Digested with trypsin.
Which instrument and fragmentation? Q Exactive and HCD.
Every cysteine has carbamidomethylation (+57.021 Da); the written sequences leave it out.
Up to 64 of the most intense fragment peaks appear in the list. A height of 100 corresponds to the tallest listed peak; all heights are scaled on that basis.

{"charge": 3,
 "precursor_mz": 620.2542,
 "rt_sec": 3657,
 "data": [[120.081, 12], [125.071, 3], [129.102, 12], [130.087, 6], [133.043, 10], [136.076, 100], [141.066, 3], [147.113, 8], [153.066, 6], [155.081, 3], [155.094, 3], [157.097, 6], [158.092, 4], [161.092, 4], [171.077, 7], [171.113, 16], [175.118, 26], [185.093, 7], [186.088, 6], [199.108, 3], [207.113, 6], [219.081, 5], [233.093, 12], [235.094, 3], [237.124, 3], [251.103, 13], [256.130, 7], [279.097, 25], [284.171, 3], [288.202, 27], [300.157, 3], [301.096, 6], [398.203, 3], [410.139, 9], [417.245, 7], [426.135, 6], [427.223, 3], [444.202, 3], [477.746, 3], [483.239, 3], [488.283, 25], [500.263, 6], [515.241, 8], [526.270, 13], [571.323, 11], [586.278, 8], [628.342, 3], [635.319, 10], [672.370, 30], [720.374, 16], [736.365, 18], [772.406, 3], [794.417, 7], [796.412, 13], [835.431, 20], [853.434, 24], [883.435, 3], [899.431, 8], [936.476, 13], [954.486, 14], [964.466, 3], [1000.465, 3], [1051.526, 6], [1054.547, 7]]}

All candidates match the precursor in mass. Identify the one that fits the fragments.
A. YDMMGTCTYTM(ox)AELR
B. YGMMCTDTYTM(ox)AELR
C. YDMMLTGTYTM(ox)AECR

A, namely YDMMGTCTYTM(ox)AELR.

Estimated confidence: 99%
Annotated peaks:
| m/z | ion |
|---|---|
| 136.076 | immonium Y |
| 672.370 | y6-CH4SO |
| 288.202 | y2 |
| 175.118 | y1 |
| 279.097 | b2 |
| 488.283 | y4 |
| 835.431 | y7-CH4SO |
| 736.365 | y6 |
| 251.103 | a2 |
| 936.476 | y8-CH4SO |
| 571.323 | y5-CH4SO |
| 133.043 | immonium C(cam) |
| 635.319 | y5 |
| 410.139 | b3 |
| 899.431 | y7 |
| 417.245 | y3 |
| 219.081 | internal-M(ox)A |
| 158.092 | y1-NH3 |
| 1000.465 | y8 |